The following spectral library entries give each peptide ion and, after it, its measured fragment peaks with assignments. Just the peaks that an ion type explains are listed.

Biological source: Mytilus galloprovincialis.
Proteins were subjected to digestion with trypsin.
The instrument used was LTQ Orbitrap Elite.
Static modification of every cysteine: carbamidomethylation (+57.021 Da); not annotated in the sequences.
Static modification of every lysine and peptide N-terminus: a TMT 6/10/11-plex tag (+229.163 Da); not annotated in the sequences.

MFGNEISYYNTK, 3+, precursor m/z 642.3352
1. (102.055, 11) (imm(E))
2. (120.080, 3) (imm(F))
3. (136.076, 100) (imm(Y))
4. (205.097, 2) (internal FG)
5. (223.108, 9) (internal SY-28)
6. (230.170, 33) (whole tag)
7. (251.103, 2) (internal SY)
8. (333.217, 8) (a1)
9. (361.211, 18) (b1)
10. (376.276, 24) (y1)
11. (459.313, 8) (y2-18)
12. (477.323, 22) (y2)
13. (480.284, 5) (a2)
14. (508.279, 21) (b2)
15. (565.302, 24) (b3)
16. (573.356, 11) (y3-18)
17. (574.338, 10) (y3-17)
18. (591.366, 29) (y3)
19. (651.349, 20) (a4)
20. (679.344, 65) (b4)
21. (736.418, 3) (y4-18)
22. (737.407, 4) (y4-17)
23. (754.429, 15) (y4)
24. (780.390, 38) (a5)
25. (791.358, 2) (b5-17)
26. (808.387, 75) (b5)
27. (893.471, 2) (a6)
28. (921.474, 9) (b6)
29. (990.494, 17) (b7-18)
30. (1004.521, 4) (y6)
31. (1008.498, 7) (b7)
32. (1171.567, 2) (b8)
Confidence in the match: 99%

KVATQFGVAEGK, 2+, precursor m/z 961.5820
1. (230.168, 100) (whole tag)
2. (433.293, 20) (y2)
3. (559.429, 16) (a1)
4. (587.423, 53) (b1)
5. (633.372, 14) (y4)
6. (686.491, 19) (b2)
7. (757.529, 18) (b3)
8. (986.633, 18) (b5)
Confidence in the match: 99%

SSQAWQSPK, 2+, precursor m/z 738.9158
1. (159.092, 9) (imm(W))
2. (230.170, 100) (whole tag)
3. (287.135, 7) (internal SQA)
4. (289.208, 9) (a1)
5. (317.203, 20) (b1)
6. (376.242, 7) (a2)
7. (376.276, 26) (y1)
8. (404.234, 16) (b2)
9. (473.329, 56) (y2)
10. (504.297, 16) (a3)
11. (532.293, 50) (b3)
12. (560.361, 29) (y3)
13. (575.336, 18) (a4)
14. (603.331, 48) (b4)
15. (671.394, 9) (y4-17)
16. (688.419, 19) (y4)
17. (761.411, 19) (a5)
18. (789.410, 20) (b5)
19. (874.497, 9) (y5)
20. (889.470, 11) (a6)
21. (917.469, 29) (b6)
22. (1004.503, 9) (b7)
Confidence in the match: 99%